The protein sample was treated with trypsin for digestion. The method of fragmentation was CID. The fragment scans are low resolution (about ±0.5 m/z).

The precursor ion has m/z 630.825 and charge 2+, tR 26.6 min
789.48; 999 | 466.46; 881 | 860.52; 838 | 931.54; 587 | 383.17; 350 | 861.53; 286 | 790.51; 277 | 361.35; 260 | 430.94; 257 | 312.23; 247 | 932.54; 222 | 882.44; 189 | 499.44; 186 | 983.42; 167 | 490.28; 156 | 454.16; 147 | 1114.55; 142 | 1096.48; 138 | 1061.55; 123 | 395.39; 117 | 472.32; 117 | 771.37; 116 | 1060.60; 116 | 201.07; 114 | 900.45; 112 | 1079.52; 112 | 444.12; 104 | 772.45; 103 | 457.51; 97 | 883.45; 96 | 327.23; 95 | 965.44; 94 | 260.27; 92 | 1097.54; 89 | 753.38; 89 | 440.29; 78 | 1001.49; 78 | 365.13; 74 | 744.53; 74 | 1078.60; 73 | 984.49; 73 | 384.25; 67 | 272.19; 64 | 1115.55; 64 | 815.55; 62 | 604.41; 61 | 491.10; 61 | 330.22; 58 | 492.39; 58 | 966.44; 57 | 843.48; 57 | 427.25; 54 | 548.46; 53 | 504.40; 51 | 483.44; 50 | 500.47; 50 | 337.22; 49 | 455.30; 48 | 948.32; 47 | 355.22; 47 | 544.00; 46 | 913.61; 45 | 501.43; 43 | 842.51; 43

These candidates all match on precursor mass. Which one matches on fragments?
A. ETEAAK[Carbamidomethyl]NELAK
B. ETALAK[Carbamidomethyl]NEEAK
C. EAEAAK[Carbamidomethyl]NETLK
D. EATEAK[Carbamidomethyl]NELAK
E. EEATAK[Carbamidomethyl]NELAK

Candidate C, EAEAAK[Carbamidomethyl]NETLK. b and y ions matched in the spectrum: 2 for A, 2 for B, 19 for C, 4 for D and 6 for E.

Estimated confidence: 90%
Explained peaks:
789.48: y6
466.46: y8²⁺
860.52: y7
931.54: y8
383.17: b4-H2O
861.53: y7 iso1
790.51: y6 iso1
361.35: y3
430.94: y7²⁺
312.23: b3-H2O
932.54: y8 iso1
882.44: b8-H2O
983.42: b9-H2O
490.28: y4
454.16: b5-H2O
1114.55: b10
1096.48: b10-H2O
395.39: y6²⁺
472.32: b5 or y4-H2O
771.37: b7
1060.60: y9
201.07: b2
900.45: b8
260.27: y2
753.38: b7-H2O
1001.49: b9
384.25: b4-H2O iso1
1115.55: b10 iso1
604.41: y5
491.10: y4 iso1
330.22: b3
843.48: y7-NH3
455.30: b5-H2O iso1
913.61: y8-H2O
842.51: y7-H2O